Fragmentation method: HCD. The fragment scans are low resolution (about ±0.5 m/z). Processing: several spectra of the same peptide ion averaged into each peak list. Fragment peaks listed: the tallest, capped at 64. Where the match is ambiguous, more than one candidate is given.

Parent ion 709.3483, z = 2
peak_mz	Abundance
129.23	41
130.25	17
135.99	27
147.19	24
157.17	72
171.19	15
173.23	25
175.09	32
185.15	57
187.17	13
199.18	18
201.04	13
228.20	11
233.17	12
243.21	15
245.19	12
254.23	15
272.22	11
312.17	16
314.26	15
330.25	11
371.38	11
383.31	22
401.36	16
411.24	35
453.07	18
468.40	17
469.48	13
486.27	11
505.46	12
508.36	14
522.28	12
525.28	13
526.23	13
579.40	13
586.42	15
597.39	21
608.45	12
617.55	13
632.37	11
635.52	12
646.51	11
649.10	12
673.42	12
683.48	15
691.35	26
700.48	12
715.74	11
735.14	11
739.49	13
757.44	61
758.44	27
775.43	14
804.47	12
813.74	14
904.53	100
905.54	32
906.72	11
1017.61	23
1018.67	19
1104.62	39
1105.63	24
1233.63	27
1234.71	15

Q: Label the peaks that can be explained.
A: 175.09 y1 +R, 411.24 y3 +HV, 526.23 y4 +D, 597.39 y5 +A, 757.44 y6 +C[Carbamidomethyl], 904.53 y7 +F, 453.07 y7++, 1017.61 y8 +L, 1104.62 y9 +S, 1233.63 y10 +E, 617.55 y10++, 185.15 b2 +AL, 314.26 b3 +E, 401.36 b4 +S, 508.36 y4-H2O, 579.40 y5-H2O, 383.31 b4-H2O, 157.17 a2, 486.27 a5, 700.48 precursor-H2O++, 758.44 y6 13C, 905.54 y7 13C, 1018.67 y8 13C, 1105.63 y9 13C, 1234.71 y10 13C

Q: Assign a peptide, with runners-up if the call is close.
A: ALESLFC[Carbamidomethyl]ADHVR
Est. probability: 0.99

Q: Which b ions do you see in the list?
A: b2, b3 and b4.

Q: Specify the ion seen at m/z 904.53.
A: The peak at m/z 904.53 is the ion y7, which here means the last 7 residues (FCADHVR), charge 1+.

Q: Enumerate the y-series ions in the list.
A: y1, y3, y4, y5, y6, y7, y8, y9 and y10.